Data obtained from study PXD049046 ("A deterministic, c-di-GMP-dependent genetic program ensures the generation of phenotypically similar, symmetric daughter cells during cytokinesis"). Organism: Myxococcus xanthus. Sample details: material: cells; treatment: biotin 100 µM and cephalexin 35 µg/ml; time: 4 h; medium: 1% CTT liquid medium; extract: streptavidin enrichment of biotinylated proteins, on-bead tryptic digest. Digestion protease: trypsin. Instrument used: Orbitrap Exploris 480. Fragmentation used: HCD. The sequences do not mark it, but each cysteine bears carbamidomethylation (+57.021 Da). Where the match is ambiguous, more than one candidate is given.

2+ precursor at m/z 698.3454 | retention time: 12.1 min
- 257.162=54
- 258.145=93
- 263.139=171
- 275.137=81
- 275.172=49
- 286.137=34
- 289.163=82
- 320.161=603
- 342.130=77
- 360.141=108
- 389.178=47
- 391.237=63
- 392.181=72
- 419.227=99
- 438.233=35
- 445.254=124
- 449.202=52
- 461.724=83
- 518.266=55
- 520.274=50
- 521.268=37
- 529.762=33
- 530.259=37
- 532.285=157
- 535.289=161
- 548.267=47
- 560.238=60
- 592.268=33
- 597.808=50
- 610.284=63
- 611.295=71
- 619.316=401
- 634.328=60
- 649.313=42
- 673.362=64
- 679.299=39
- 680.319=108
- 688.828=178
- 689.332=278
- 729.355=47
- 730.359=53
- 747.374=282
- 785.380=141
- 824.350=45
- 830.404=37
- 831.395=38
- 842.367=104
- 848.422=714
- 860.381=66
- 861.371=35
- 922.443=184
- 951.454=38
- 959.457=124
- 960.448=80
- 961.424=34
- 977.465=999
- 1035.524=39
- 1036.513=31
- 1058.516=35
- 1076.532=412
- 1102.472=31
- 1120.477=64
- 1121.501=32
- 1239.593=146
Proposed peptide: GVYVETQSSGVNR
Posterior probability: 99%
Mods: none | Molecular formula: C58H94N18O22 | Intensity explained: 68% | Bond coverage: 9 of 12 | Source protein: DUF6484 domain-containing protein (MXAN_2094, Q1DAK1) | Location: 156-168 | Order not shown by the fragments: G1-V2, G10-V11, N12-R13
Interpreted peaks: 263.139 [int. VY], 289.163 [y(2)], 320.161 [b(3)], 391.237 [a(4)], 392.181 [int. YVE], 419.227 [b(4)], 445.254 [y(4)], 520.274 [a(5)], 529.762 [y(10)-H2O^2+], 530.259 [b(5)-H2O], 532.285 [y(5)], 548.267 [b(5)], 611.295 [y(11)-H2O^2+], 619.316 [y(6)], 649.313 [b(6)], 689.332 [precursor-H2O^2+], 729.355 [y(7)-H2O], 747.374 [y(7)], 830.404 [y(8)-H2O], 831.395 [y(8)-NH3], 848.422 [y(8)], 951.454 [b(9)], 959.457 [y(9)-H2O], 960.448 [y(9)-NH3], 977.465 [y(9)], 1058.516 [y(10)-H2O], 1076.532 [y(10)], 1239.593 [y(11)]
Another precursor seems to contribute: ETEIHSYPYQK [z=2] - 275.172 [y(2)], 360.141 [b(3)], 438.233 [y(3)], 535.289 [y(4)], 610.284 [b(5)], 785.380 [y(6)], 860.381 [b(7)], 922.443 [y(7)], 1035.524 [y(8)]